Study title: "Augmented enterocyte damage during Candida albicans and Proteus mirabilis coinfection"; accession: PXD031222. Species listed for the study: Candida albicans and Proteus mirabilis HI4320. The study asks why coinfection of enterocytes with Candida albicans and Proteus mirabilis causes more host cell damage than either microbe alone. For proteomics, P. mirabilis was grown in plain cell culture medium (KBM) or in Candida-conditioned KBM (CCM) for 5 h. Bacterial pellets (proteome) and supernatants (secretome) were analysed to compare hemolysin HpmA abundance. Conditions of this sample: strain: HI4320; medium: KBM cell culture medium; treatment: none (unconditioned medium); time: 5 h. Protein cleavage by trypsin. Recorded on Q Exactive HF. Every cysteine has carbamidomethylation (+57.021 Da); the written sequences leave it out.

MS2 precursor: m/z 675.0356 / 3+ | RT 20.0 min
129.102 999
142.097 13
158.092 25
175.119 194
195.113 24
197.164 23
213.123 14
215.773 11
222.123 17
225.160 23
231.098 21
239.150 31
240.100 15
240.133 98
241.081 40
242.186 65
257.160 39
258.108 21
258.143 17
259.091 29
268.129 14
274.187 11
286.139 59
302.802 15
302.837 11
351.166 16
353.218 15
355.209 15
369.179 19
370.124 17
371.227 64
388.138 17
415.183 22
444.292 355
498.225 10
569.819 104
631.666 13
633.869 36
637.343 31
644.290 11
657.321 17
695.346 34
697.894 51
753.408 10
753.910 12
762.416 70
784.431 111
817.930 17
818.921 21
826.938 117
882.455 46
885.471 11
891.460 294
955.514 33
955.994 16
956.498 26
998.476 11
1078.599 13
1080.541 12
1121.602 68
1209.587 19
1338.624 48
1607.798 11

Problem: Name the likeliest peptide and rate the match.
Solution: IKEEEQKPTRPAGDGIVR (confidence 0.99)

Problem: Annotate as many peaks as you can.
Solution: 158.092 -> y1-NH3, 175.119 -> y1, 225.160 -> b2-NH3, 231.098 -> internal EE-CO, 240.100 -> internal EQ-H2O, 240.133 -> internal KE-H2O, 241.081 -> internal EE-H2O, 242.186 -> b2, 257.160 -> y2-NH3, 258.108 -> internal EQ, 258.143 -> internal KE, 259.091 -> internal EE, 274.187 -> y2, 286.139 -> internal DGI, 353.218 -> b3-H2O, 355.209 -> internal PTR, 370.124 -> internal EEE-H2O, 371.227 -> b3, 388.138 -> internal EEE, 444.292 -> y4, 569.819 -> y11²⁺, 633.869 -> y12²⁺, 637.343 -> y17³⁺, 697.894 -> y13²⁺, 753.408 -> y14-H2O²⁺, 753.910 -> y14-NH3²⁺, 762.416 -> y14²⁺, 784.431 -> y8, 817.930 -> y15-H2O²⁺, 818.921 -> b15²⁺, 826.938 -> y15²⁺, 882.455 -> y16-H2O²⁺, 885.471 -> b7, 891.460 -> y16²⁺, 955.514 -> y17²⁺, 1121.602 -> y11-NH3